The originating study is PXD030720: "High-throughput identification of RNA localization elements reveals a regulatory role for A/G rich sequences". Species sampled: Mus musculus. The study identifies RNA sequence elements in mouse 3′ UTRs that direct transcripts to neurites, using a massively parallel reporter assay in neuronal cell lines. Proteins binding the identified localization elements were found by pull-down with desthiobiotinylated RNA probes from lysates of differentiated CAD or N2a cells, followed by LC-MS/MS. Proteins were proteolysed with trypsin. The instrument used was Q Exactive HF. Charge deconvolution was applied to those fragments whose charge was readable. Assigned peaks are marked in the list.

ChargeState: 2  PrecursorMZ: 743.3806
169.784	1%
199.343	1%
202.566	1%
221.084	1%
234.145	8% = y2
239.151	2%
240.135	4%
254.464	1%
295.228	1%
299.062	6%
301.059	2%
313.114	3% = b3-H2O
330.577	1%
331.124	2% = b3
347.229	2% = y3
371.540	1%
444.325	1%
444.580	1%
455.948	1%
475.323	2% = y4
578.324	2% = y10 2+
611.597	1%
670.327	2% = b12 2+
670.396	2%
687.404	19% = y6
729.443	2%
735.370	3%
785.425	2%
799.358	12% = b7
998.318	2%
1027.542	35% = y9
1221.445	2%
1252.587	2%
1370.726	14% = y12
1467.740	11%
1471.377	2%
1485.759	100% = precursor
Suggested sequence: DSQKPQDPDKLSK
Probability correct: 99%
PTMs: none
Molecular formula: C62H104N18O24
Calculated monoisotopic mass: 1484.7471 Da
Matched intensity: 78%
Taxon: Mus musculus
Neutral mass: 1484.747 Da
Residues whose order the peaks leave open: S2-Q3, P5-D7, P8-D9